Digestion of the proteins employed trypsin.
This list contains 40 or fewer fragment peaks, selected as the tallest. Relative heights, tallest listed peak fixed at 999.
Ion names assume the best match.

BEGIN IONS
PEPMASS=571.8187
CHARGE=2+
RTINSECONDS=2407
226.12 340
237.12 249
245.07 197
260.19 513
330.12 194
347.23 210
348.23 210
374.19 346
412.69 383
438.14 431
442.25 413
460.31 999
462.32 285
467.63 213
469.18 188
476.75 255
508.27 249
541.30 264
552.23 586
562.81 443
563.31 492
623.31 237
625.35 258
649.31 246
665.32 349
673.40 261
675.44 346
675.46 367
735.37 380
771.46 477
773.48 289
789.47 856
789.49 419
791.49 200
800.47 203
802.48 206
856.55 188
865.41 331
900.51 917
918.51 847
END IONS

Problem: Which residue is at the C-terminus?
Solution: Lysine (K).

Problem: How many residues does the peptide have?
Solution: It contains 10 residues.

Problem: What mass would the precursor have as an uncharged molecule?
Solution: Evaluating 2 × (m/z − 1.00728) gives 1141.623 Da.

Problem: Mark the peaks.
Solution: 260.19 (y2), 347.23 (y3), 460.31 (y4), 789.47 (y7), 918.51 (y8), 469.18 (b4), 771.46 (y7-H2O), 900.51 (y8-H2O), 552.23 (b5-H2O), 665.32 (b6-H2O), 865.41 (b8-H2O), 562.81 (prec-H2O 2+), 563.31 (prec-NH3 2+)

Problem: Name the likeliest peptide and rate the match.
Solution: (pyro)-QIEDTIISLK
Reliability: 99%